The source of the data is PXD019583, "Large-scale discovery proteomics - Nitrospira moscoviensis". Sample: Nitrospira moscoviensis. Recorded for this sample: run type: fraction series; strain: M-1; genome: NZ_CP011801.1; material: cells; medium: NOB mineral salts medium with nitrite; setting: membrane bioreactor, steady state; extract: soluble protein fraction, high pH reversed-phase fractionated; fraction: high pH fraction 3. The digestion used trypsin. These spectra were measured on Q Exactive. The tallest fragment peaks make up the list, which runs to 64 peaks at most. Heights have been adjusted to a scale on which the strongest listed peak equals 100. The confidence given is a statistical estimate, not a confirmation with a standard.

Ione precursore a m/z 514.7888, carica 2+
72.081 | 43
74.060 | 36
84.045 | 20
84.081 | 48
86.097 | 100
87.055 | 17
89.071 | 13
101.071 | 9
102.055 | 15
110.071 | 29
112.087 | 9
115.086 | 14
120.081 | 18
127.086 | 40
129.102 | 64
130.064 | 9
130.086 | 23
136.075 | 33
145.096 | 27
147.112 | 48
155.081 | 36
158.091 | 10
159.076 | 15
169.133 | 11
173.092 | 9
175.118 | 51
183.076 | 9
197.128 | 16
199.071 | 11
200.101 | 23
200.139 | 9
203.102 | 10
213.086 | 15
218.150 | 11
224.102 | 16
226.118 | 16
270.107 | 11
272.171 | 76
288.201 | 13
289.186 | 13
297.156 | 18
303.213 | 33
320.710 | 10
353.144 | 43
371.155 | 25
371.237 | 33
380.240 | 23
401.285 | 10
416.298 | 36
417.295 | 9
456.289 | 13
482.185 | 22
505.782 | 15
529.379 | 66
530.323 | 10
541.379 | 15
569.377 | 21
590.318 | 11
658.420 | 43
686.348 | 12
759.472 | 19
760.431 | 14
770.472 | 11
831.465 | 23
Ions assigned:
immonium L/I	86.097
y4	529.379
y1-H2O	129.102
y1	147.112
immonium K-NH3	84.081
y5	658.420
b4-H2O	353.144
y3	416.298
immonium T	74.060
y6-H2O^2+	371.237
y2	303.213
b4	371.155
y1-NH3	130.086
y6^2+	380.240
b5-H2O	482.185
a1	84.045
y6	759.472
immonium E	102.055
prec-H2O^2+	505.782
b2	199.071
b3	270.107
y5-H2O^2+	320.710
immonium Q	101.071
immonium R-NH3	112.087
Best candidate: (pyro)-QSATEIIRK (99%)
Modifications: cyclisation to pyroglutamate on the N-terminus; Bonds covered: 7 of 8; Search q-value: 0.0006; Source protein: HEAT repeat domain-containing protein (NITMOv2_4495, A0A0K2GJ17); Taxon: Nitrospira moscoviensis; Observed mass: 1027.563 Da